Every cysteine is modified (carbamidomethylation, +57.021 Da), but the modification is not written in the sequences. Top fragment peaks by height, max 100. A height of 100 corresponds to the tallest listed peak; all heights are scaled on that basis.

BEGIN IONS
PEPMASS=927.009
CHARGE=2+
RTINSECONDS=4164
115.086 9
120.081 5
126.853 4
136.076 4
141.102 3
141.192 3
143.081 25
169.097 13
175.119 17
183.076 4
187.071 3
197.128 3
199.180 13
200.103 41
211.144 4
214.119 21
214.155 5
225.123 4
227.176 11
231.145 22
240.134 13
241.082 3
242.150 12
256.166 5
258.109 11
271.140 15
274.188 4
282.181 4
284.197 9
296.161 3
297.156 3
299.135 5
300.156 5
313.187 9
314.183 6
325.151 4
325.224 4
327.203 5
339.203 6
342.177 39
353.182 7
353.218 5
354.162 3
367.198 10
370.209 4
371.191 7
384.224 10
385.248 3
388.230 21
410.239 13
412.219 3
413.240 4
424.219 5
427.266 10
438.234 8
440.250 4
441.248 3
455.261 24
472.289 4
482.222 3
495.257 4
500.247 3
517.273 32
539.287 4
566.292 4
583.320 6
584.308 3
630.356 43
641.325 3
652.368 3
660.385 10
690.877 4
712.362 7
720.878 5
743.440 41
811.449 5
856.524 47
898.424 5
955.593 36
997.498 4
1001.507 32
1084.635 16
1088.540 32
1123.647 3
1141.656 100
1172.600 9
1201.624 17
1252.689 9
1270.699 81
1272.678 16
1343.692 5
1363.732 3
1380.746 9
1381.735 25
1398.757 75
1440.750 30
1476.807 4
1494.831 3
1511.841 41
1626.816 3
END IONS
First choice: AAAQLQEGEVLLLENVR (prob. 99%)
Modifications: none
Calculated mass: 1852.0054 Da
Residues whose order the peaks leave open: none
Annotation: 1141.656 = y10 | 1270.699 = y11 | 1398.757 = y12 | 856.524 = y7 | 630.356 = y5 | 1511.841 = y13 | 200.103 = int(AQ) | 743.440 = y6 | 342.177 = b4 | 955.593 = y8 | 517.273 = y4 | 143.081 = b2 | 1381.735 = y12-NH3 | 455.261 = b5 | 388.230 = y3 | 214.119 = b3 | 175.119 = y1 | 1084.635 = y9 | 271.140 = int(AAQ) | 199.180 = int(LL-CO) | 242.150 = int(QL) | 258.109 = int(QE) | 227.176 = int(LL) | 427.266 = a5 | 384.224 = int(AAQL) | 313.187 = int(AQL) | 115.086 = a2 | 1380.746 = y12-H2O | 1252.689 = y11-H2O | 438.234 = b5-NH3 | 353.182 = int(LQE-H2O) | 371.191 = int(LQE) | 712.362 = b7 | 583.320 = b6 | 314.183 = a4 | 214.155 = int(QL-CO) | 811.449 = y14-H2O++ | 898.424 = b9 | 274.188 = y2 | 997.498 = b10 | 370.209 = int(QLQ) | 325.151 = b4-NH3 | 566.292 = b6-NH3 | 690.877 = y12-H2O++ | 187.071 = int(EG) | 441.248 = int(AQLQ) | 500.247 = y4-NH3 | 1123.647 = y10-H2O

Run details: The digesting enzyme was trypsin. The instrument in this experiment was Orbitrap Exploris 480; ions were fragmented by HCD.